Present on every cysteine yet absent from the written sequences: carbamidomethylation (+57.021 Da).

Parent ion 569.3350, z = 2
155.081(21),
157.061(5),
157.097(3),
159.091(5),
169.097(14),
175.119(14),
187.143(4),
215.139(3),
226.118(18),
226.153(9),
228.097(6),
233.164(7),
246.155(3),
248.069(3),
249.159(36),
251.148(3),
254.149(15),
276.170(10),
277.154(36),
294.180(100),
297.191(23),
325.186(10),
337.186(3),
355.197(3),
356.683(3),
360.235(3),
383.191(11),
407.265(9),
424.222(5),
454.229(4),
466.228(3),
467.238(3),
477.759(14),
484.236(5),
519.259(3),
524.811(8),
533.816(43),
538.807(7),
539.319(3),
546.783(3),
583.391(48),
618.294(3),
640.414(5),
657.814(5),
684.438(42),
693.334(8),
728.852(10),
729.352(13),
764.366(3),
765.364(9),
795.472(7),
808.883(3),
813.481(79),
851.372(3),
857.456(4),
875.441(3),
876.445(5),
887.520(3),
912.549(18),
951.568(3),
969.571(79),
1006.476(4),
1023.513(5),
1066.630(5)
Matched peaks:
175.119	y1
583.391	y5
684.438	y6
813.481	y7
912.549	y8
969.571	y9
1066.630	y10
533.816	y10 2+
169.097	b2
226.118	b3
325.186	b4
454.229	b5
795.472	y7-H2O
951.568	y9-H2O
524.811	y10-H2O 2+
297.191	a4
155.081	internal PG
157.097	internal GV
254.149	internal PGV
383.191	internal PGVQ[Deamidated]
484.236	internal PGVQ[Deamidated]T
Ranking:
- APGVQ[Deamidated]TPVIVR	99%
Modified residues: deamidation on Q5
Elemental formula: C51H88N14O15
Monoisotopic mass: 1136.6554 Da
Error: +0.1 ppm
Matched intensity: 55%
Backbone bonds with an ion: 7 of 10
Neutral mass: 1136.655 Da

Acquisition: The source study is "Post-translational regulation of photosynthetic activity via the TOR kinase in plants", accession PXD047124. Organism of origin: Nicotiana benthamiana. Conditions of this sample: material: leaf; treatment: vehicle (DMSO). For digestion, trypsin was used. Tandem mass spectra were obtained on Q Exactive by means of HCD fragmentation.